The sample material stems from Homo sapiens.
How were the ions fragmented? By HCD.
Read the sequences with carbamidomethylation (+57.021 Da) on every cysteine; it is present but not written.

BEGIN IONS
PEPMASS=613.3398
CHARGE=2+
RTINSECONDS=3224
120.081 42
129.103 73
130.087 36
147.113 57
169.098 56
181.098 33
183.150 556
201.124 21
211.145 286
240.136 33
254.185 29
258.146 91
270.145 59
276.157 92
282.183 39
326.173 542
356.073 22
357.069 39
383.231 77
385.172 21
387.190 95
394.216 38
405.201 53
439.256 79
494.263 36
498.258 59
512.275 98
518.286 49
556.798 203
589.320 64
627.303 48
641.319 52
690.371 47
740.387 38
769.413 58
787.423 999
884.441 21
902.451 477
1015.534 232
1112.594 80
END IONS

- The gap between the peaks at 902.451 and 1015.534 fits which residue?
  The gap comes to 113.083. The residue that fits is leucine or isoleucine (L/I), residue mass 113.084.

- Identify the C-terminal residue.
  Lysine (K).

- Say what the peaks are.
  147.113 = y1 +K | 276.157 = y2 +E | 405.201 = y3 +E | 518.286 = y4 +L | 589.320 = y5 +A | 690.371 = y6 +T | 787.423 = y7 +P | 394.216 = y7++ | 902.451 = y8 +D | 1015.534 = y9 +L | 1112.594 = y10 +P | 556.798 = y10++ | 211.145 = b2 +IP | 439.256 = b4 +LD | 129.103 = y1-H2O | 130.087 = y1-NH3 | 258.146 = y2-H2O | 387.190 = y3-H2O | 769.413 = y7-H2O | 884.441 = y8-H2O | 183.150 = a2 | 270.145 = internal PTA | 326.173 = internal PLD | 383.231 = internal PTAL | 385.172 = internal DPTA | 512.275 = internal PTALE | 641.319 = internal PTALEE

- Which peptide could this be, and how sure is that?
  IPLDPTALEEK
Confidence: almost certain, 99%

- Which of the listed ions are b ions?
  b2 and b4.

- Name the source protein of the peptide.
  Synaptotagmin-12 (SYT12, Q8IV01), residues 223 to 233.